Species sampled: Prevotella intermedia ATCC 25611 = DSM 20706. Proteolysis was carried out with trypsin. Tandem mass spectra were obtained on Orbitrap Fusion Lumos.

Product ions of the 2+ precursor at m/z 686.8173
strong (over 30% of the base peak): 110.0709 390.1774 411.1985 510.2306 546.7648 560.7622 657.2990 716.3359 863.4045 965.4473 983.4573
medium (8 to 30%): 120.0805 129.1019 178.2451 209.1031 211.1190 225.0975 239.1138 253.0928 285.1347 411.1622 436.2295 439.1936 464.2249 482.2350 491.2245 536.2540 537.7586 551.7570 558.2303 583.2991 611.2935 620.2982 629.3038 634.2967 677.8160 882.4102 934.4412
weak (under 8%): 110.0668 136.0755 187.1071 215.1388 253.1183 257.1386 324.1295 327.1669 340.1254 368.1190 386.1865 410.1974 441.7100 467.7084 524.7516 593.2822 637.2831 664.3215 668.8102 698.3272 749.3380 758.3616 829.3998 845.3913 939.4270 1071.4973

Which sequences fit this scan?
VSDHAFPQTHFS, probability 99%

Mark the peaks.
- 110.0709: immonium H
- 120.0805: immonium F
- 187.1071: b2
- 209.1031: int HA
- 211.1190: int TH-CO
- 225.0975: int DH-CO
- 239.1138: int TH
- 253.0928: int DH
- 253.1183: y2
- 257.1386: int HF-CO
- 285.1347: int HF
- 324.1295: int DHA
- 327.1669: int PQT
- 340.1254: int SDH
- 390.1774: y3
- 411.1622: int SDHA
- 411.1985: a4
- 439.1936: b4
- 441.7100: b8(2+)
- 464.2249: int PQTH
- 482.2350: a5
- 491.2245: y4
- 510.2306: b5
- 536.2540: y9(2+)
- 551.7570: b10-H2O(2+)
- 560.7622: b10(2+)
- 611.2935: int PQTHF
- 629.3038: a6
- 634.2967: b11(2+)
- 637.2831: y11(2+)
- 657.2990: b6
- 677.8160: precursor-H2O(2+)
- 698.3272: y6-H2O
- 716.3359: y6
- 845.3913: y7-H2O
- 863.4045: y7
- 882.4102: b8
- 934.4412: y8
- 965.4473: b9-H2O
- 983.4573: b9
- 1071.4973: y9

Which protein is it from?
TonB-dependent receptor (CTM46_01515, A0A2D3LI43), residues 528 to 539; number of other genes with the same peptide: 9.

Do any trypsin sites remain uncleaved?
Missed cleavages: none.

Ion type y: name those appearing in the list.
y2, y3, y4, y6, y7, y8, y9 and y11.

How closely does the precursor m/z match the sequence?
By calculation the m/z is 686.8177, which means an error of -0.5 ppm.